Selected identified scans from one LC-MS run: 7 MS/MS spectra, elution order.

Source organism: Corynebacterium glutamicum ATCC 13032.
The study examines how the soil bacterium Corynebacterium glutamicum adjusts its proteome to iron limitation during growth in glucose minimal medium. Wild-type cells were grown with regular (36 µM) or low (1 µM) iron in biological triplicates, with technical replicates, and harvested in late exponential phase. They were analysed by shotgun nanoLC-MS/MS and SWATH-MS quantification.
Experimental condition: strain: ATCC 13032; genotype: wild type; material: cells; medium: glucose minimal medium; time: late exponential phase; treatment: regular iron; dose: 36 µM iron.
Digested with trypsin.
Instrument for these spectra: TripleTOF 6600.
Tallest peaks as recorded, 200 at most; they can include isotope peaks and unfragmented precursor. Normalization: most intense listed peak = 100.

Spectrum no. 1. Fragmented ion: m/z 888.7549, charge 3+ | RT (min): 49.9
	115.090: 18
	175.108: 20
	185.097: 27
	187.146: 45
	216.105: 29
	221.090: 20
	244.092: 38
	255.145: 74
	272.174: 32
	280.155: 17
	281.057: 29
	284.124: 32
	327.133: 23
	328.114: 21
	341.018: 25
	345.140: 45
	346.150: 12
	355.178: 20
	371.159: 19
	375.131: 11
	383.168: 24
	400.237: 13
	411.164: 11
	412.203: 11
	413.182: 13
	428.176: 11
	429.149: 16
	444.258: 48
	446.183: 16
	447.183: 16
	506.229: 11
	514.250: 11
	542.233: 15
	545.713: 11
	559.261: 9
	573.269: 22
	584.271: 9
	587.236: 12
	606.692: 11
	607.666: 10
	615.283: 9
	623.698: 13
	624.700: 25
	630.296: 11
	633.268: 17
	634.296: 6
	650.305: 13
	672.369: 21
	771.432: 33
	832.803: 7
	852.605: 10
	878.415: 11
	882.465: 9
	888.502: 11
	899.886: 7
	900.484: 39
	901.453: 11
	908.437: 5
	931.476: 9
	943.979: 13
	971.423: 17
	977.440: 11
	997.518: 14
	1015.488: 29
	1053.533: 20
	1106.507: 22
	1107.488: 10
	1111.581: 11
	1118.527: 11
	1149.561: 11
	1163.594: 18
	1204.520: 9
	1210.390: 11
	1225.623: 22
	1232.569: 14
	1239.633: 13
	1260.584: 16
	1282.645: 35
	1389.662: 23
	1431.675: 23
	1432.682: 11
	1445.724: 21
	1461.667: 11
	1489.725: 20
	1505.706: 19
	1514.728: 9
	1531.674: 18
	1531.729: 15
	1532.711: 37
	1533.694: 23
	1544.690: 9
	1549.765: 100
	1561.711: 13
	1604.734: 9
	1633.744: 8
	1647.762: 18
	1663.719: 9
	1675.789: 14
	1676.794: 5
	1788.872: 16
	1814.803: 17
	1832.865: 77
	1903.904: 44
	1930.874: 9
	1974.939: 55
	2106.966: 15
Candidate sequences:
* ITTNEMAAPADSYGARDEVVEATPR - 90%
Interpreted peaks: 1549.765 [y_14]; 1832.865 [y_17]; 255.145 [y_2-NH3]; 1974.939 [y_19]; 444.258 [y_4]; 345.140 [internal TNE]; 187.146 [a_2]; 1903.904 [y_18]; 900.484 [y_8]; 1532.711 [y_14-NH3]; 1282.645 [y_12-NH3]; 771.432 [y_7]; 272.174 [y_2]; 284.124 [internal PAD]; 1015.488 [y_9]; 1225.623 [y_11-NH3]; 1445.724 [y_13-NH3]; 672.369 [y_6]; 1647.762 [y_15-NH3]; 1531.729 [y_14-H2O]; 375.131 [internal NEM]; 559.261 [b_5]; 882.465 [y_8-H2O]; 908.437 [y_17-NH3++]

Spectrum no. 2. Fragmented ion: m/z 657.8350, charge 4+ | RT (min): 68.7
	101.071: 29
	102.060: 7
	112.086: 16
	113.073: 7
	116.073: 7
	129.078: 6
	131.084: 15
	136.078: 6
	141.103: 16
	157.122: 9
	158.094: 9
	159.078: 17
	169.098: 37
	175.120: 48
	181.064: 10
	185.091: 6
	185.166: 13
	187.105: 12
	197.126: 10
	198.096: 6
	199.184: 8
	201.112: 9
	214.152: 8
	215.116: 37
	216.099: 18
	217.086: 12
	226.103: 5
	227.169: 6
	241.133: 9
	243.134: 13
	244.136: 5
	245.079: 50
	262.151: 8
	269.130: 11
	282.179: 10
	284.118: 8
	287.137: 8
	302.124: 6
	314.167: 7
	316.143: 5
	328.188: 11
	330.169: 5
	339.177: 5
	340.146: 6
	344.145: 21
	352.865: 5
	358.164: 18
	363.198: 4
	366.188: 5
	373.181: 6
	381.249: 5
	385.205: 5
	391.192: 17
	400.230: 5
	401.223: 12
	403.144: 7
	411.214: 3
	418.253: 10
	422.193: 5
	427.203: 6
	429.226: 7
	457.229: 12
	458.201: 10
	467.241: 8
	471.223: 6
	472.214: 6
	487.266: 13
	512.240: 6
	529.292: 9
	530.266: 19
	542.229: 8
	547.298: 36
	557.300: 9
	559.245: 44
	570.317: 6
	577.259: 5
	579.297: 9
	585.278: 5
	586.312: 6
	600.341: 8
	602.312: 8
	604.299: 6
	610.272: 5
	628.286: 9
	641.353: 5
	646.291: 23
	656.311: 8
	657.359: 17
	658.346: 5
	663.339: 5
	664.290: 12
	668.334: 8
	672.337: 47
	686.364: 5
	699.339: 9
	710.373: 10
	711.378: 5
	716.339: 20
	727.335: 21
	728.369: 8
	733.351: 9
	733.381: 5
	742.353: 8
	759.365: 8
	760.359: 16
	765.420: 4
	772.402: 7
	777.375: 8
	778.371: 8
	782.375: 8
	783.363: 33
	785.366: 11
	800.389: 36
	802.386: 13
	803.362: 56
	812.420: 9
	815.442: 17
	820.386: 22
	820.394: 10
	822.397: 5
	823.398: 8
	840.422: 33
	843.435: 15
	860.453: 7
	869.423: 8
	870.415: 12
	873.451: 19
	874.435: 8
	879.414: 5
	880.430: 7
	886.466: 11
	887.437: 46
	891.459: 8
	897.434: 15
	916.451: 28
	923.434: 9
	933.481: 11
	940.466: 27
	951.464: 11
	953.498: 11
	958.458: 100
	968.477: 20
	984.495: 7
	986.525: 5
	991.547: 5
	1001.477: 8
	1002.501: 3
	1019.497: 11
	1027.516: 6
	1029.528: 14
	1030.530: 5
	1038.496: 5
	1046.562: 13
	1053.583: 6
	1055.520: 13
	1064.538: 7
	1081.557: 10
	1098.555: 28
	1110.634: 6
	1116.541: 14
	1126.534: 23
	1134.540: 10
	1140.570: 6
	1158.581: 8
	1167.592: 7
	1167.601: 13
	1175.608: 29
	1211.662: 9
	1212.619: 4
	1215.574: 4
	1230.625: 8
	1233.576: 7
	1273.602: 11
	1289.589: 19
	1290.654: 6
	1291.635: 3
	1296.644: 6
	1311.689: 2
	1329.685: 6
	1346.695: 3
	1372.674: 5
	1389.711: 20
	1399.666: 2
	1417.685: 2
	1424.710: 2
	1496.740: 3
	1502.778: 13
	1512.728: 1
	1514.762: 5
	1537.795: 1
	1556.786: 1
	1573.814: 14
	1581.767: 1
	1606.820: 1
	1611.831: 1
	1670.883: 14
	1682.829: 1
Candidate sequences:
* ASQITRGEDPALVDELISADESRR - 99%
Interpreted peaks: 958.458 [b_9]; 803.362 [y_7-NH3]; 175.120 [y_1]; 547.298 [y_4]; 1175.608 [y_10]; 101.071 [immonium Q]; 916.451 [y_8-NH3]; 1098.555 [a_11]; 940.466 [b_9-H2O]; 1126.534 [b_11]; 344.145 [internal VDE]; 716.339 [y_6-NH3]; 1389.711 [y_12]; 530.266 [y_4-NH3]; 358.164 [internal DEL]; 159.078 [b_2]; 815.442 [a_8]; 112.086 [immonium R-NH3]; 131.084 [a_2]; 843.435 [b_8]; 1573.814 [y_14]; 1670.883 [y_15]; 1029.528 [y_9-NH3]; 1046.562 [y_9]; 1055.520 [b_10]; 802.386 [y_7-H2O]; 1502.778 [y_13]; 401.223 [y_3-NH3]; 457.229 [internal LVDE]; 328.188 [internal LVD]; 1273.602 [y_11-NH3]; 933.481 [y_8]; 269.130 [b_3-H2O]; 418.253 [y_3]; 458.201 [internal RGED]; 820.394 [y_7]; 733.351 [y_6]; 158.094 [y_1-NH3]; 579.297 [y_10-H2O++]; 529.292 [y_4-H2O]; 1158.581 [y_10-NH3]; 287.137 [b_3]; 467.241 [y_8++]; 1064.538 [y_19++]; 471.223 [b_9-NH3++]; 1027.516 [a_10]; 1290.654 [y_11]; 1140.570 [b_22-H2O++]; 1038.496 [b_10-NH3]; 1030.530 [y_9-NH3 isotope]; 381.249 [internal PALV]; 1372.674 [y_12-NH3]; 1556.786 [y_14-NH3]

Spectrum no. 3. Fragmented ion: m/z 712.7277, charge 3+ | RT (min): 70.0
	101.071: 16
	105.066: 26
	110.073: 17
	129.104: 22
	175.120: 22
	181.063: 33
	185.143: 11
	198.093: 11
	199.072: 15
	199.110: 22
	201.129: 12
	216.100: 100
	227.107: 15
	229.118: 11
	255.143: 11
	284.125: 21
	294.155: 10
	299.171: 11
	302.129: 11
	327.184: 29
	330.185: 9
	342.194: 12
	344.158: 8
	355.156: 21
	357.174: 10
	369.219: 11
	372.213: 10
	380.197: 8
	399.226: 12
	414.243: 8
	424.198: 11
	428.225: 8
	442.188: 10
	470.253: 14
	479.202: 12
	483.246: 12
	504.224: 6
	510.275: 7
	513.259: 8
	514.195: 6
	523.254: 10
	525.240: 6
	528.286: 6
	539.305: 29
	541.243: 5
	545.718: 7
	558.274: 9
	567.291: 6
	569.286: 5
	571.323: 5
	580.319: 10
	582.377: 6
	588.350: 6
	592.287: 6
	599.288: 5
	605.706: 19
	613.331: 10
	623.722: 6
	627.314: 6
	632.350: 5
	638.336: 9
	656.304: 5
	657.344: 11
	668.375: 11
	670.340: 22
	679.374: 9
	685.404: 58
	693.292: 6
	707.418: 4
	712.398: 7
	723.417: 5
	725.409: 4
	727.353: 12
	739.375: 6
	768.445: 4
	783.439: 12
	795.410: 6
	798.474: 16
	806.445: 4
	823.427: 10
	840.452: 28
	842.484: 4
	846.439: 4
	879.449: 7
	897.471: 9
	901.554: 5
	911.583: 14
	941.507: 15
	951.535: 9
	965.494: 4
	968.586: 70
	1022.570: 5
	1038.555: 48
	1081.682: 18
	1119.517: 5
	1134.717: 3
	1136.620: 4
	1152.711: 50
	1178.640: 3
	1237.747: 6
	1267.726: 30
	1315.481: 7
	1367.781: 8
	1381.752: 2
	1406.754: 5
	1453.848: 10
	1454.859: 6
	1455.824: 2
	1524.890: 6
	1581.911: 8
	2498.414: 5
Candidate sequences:
* SQLPEGASVDALGILPTKSPR - 99%
Interpreted peaks: 216.100 [b_2]; 968.586 [y_9]; 685.404 [y_6]; 1152.711 [y_11]; 1267.726 [y_12]; 175.120 [y_1]; 284.125 [internal PEG]; 1081.682 [y_10]; 798.474 [y_7]; 101.071 [immonium Q]; 199.072 [b_2-NH3]; 911.583 [y_8]; 399.226 [internal VDAL]; 255.143 [y_2-NH3]; 668.375 [y_6-NH3]; 1453.848 [y_14]; 1581.911 [y_16]; 1454.859 [y_14 isotope]; 1524.890 [y_15]; 588.350 [y_5]; 571.323 [y_5-NH3]; 1134.717 [y_11-H2O]
Probably mixed in: ATQNLVEVEDPTGLMGGIHR [z=3] - 539.305 [y_5]; 783.439 [y_7]; 840.452 [y_8]; 941.507 [y_9]; 1038.555 [y_10]

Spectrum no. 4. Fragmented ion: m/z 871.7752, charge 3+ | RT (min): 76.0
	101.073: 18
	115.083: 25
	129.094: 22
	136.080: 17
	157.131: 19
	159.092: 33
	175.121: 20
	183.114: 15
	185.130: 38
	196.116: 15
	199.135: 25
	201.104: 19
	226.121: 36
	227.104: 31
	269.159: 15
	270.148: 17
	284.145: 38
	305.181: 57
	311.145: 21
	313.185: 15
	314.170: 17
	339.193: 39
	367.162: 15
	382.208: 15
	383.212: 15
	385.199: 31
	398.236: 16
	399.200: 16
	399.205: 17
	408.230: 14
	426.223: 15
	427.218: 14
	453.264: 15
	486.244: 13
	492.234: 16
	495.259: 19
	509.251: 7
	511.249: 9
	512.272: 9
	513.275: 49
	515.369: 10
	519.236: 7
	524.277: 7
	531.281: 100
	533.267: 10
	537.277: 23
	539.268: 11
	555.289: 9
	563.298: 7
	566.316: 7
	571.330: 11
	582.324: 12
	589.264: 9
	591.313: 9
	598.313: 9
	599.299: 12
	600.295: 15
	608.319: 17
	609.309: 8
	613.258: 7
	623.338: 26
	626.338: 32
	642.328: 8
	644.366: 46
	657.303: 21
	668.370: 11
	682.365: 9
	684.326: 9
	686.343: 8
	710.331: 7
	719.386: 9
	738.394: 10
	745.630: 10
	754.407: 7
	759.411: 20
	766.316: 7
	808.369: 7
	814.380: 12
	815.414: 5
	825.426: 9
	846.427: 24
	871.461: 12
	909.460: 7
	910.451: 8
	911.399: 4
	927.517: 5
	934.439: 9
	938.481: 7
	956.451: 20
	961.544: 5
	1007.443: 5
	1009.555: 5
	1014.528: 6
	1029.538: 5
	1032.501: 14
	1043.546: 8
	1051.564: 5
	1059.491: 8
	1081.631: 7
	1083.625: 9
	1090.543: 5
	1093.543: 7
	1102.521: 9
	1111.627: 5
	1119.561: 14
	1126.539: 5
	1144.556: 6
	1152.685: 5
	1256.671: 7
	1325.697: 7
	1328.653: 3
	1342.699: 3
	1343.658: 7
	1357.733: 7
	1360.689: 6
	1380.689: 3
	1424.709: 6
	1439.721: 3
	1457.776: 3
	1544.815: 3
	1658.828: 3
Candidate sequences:
* LAEAQLGGTDISPQLSWSDLPEGTK - 90%
Interpreted peaks: 531.281 [y_5]; 305.181 [y_3]; 513.275 [b_5]; 644.366 [y_6]; 185.130 [b_2]; 159.092 [immonium W]; 846.427 [y_8]; 956.451 [b_10]; 157.131 [a_2]; 495.259 [b_5-H2O]; 314.170 [b_3]; 1032.501 [y_9]; 1119.561 [y_10]; 1102.521 [y_10-NH3]; 938.481 [b_10-H2O]; 1343.658 [y_12-NH3]; 1360.689 [y_12]; 1051.564 [b_11-H2O]; 1439.721 [y_13-H2O]; 1342.699 [y_12-H2O]

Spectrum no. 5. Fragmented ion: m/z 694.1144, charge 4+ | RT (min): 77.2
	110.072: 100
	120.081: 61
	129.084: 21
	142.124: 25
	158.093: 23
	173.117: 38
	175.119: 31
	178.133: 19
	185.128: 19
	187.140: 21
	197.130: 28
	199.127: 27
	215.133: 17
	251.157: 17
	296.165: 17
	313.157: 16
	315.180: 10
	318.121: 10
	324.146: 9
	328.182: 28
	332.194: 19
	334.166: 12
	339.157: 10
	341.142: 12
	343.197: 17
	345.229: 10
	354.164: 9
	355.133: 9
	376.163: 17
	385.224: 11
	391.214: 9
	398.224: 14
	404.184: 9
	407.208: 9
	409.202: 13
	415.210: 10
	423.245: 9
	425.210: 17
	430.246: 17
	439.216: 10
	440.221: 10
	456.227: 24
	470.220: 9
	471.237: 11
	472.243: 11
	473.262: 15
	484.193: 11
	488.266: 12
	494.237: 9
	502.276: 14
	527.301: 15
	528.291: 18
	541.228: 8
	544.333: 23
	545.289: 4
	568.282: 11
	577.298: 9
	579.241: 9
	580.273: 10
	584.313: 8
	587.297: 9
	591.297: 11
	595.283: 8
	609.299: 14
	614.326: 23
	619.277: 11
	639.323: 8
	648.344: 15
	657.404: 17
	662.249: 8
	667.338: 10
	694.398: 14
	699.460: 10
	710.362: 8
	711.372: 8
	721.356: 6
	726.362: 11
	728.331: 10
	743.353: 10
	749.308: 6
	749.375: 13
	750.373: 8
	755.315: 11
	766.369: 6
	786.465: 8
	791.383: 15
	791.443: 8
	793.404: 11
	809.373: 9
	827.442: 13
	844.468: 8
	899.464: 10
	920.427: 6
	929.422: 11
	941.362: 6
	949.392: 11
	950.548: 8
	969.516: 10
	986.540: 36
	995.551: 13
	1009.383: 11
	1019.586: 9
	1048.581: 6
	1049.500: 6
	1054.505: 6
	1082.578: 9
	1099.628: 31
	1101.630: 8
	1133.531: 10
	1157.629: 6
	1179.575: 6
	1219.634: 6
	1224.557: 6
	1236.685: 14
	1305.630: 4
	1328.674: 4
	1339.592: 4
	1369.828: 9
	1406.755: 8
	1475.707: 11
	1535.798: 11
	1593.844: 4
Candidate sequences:
* LTVITDTHWNADAVHLSNQLAQLGR - 90%
Interpreted peaks: 110.072 [immonium H]; 173.117 [y_3++]; 986.540 [y_9]; 1099.628 [y_10]; 175.119 [y_1]; 197.130 [b_2-H2O]; 158.093 [y_1-NH3]; 657.404 [y_6]; 527.301 [y_5-NH3]; 1236.685 [y_11]; 749.375 [y_20+++]; 591.297 [b_10++]; 969.516 [y_9-NH3]; 345.229 [y_3]; 1082.578 [y_10-NH3]; 1219.634 [y_11-NH3]

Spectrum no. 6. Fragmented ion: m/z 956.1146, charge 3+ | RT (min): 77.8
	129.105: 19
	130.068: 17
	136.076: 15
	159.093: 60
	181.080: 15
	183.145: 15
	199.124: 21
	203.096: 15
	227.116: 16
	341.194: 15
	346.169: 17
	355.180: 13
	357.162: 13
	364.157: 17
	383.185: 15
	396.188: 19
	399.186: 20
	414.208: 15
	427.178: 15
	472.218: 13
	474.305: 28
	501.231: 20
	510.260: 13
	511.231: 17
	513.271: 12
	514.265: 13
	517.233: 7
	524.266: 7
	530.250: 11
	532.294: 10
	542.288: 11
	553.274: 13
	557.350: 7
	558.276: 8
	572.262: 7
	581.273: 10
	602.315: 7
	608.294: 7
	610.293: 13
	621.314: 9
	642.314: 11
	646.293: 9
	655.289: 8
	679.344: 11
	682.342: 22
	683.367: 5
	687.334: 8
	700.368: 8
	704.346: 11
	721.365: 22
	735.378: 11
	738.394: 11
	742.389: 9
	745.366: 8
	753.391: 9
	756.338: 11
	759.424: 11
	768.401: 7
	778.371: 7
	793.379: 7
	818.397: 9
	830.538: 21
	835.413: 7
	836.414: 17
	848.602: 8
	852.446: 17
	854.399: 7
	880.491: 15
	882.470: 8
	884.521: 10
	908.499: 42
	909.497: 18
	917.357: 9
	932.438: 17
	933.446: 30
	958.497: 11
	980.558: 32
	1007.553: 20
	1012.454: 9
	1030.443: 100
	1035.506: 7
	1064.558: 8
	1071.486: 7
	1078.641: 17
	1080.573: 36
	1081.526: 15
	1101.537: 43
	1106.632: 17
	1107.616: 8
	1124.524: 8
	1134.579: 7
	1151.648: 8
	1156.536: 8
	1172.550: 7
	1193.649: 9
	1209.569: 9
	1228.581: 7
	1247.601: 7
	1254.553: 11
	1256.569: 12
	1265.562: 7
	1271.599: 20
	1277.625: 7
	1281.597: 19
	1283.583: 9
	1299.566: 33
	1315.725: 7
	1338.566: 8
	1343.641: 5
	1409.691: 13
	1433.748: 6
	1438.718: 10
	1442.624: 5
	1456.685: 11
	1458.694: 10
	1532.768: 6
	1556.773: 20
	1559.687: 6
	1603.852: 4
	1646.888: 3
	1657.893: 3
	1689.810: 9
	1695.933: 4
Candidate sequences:
* ASEELGRGDDAPTWVMAPMVATAYEAK - 90%
Interpreted peaks: 1030.443 [b_10]; 159.093 [immonium W]; 1299.566 [b_13]; 933.446 [b_18-H2O++]; 682.342 [y_6]; 1281.597 [y_24-NH3++]; 932.438 [y_26+++]; 852.446 [y_8]; 136.076 [immonium Y]; 510.260 [y_4]; 530.250 [b_5]; 735.378 [y_7-H2O]; 1012.454 [b_10-H2O]; 753.391 [y_7]; 835.413 [y_8-NH3]
Probably mixed in: AAGGTRPTPVVVSESGASVYSASPIAAEEFPDMDVSLR [z=4] - 474.305 [y_4]; 908.499 [b_10]; 1106.632 [b_12]; 1689.810 [y_15]

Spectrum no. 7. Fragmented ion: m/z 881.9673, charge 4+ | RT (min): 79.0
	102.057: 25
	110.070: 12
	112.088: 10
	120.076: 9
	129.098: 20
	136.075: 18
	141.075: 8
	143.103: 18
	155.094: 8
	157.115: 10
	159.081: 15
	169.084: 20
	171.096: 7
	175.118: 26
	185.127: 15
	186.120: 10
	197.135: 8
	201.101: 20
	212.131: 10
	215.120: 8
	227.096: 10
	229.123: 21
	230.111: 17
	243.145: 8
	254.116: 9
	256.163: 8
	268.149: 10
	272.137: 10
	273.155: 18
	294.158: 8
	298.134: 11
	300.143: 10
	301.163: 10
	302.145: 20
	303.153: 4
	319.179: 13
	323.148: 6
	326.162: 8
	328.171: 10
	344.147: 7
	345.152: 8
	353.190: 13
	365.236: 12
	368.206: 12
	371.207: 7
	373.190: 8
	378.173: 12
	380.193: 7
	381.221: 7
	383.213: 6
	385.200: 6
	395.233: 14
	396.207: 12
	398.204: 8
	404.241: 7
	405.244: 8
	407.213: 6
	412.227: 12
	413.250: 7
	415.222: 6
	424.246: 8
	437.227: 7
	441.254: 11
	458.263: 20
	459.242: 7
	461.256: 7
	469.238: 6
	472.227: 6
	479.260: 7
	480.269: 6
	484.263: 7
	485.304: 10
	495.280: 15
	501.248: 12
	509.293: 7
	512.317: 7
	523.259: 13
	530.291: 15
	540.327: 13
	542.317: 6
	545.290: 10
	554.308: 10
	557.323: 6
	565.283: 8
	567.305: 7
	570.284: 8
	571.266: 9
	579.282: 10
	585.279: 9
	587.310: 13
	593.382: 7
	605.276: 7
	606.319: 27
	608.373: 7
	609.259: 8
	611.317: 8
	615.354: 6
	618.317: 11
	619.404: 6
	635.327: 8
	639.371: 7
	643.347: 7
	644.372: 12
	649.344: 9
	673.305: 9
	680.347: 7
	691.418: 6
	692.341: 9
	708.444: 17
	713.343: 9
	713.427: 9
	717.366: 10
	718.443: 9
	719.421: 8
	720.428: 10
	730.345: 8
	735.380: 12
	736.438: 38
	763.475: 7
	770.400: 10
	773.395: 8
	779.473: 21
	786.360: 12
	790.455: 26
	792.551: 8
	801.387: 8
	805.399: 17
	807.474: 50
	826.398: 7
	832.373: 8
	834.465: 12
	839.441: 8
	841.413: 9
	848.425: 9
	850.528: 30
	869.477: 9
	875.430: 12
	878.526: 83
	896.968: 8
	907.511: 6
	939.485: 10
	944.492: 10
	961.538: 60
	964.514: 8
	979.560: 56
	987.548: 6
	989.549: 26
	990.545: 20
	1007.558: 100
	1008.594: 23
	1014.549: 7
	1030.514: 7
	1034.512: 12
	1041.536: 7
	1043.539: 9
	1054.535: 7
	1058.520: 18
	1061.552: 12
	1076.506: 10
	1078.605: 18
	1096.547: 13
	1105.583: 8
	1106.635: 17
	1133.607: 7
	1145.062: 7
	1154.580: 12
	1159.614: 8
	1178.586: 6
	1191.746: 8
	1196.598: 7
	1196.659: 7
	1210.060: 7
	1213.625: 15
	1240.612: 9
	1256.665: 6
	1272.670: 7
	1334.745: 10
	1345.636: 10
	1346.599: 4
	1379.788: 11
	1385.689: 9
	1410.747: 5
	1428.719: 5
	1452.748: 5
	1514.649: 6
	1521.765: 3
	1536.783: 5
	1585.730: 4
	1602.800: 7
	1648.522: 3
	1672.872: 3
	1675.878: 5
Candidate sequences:
* QGVRVPVAAEVLDATGAVTGYTRHDLIETSVSGR - 90%
Interpreted peaks: 1007.558 [b_10]; 878.526 [b_9]; 961.538 [y_9]; 807.474 [b_8]; 736.438 [b_7]; 850.528 [a_9]; 606.319 [y_6]; 790.455 [b_8-NH3]; 989.549 [b_10-H2O]; 175.118 [y_1]; 102.057 [immonium E]; 990.545 [b_10-H2O isotope]; 302.145 [y_3-NH3]; 136.075 [immonium Y]; 1106.635 [b_11]; 1213.625 [y_11]; 495.280 [b_10-H2O++]; 395.233 [b_8-H2O++]; 319.179 [y_3]; 540.327 [b_5]; 110.070 [immonium H]; 441.254 [b_4]; 112.088 [immonium R-NH3]; 944.492 [y_9-NH3]; 717.366 [y_7-H2O]; 301.163 [y_3-H2O]; 545.290 [y_14+++]; 1334.745 [b_13]; 212.131 [b_4-H2O++]; 718.443 [b_7-H2O]; 719.421 [b_7-NH3]; 404.241 [b_8++]; 479.260 [internal HDLI]; 1145.062 [y_22-NH3++]; 1196.598 [y_11-NH3]; 1675.878 [b_33++]; 1452.748 [y_13-H2O]; 1672.872 [y_15-H2O]